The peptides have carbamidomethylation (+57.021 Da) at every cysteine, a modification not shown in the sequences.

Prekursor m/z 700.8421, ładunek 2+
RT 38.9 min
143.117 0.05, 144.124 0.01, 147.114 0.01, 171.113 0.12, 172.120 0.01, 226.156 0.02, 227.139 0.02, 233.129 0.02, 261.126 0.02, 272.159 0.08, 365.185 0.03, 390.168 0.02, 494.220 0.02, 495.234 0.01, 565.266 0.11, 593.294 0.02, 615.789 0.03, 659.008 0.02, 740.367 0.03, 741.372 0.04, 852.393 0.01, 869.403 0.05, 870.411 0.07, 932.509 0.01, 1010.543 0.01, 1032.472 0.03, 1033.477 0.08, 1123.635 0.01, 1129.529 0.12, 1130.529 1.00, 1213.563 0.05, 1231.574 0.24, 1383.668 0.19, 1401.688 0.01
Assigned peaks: {"a2": 143.117, "y1": 147.114, "b2": 171.113, "y2-NH3": 261.126, "b3": 272.159, "y3": 365.185, "internal PYE": 390.168, "y4": 494.220, "y9(2+)": 565.266, "y5": 593.294, "y10(2+)": 615.789, "y6": 740.367, "y7-NH3": 852.393, "y7": 869.403, "y8": 1032.472, "y9": 1129.529, "y10-NH3": 1213.563}
Peptide call: GLTPYEFVESMK
Estimated confidence: 99%
Modifications: none
Calculated monoisotopic mass: 1399.6694 Da
Intensity explained: 31%
Backbone bonds with an ion: 9 of 11

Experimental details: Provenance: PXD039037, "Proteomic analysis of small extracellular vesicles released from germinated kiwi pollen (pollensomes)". Taxonomy: Actinidia chinensis. Peptides were produced with trypsin as the protease. Instrument = TripleTOF 6600.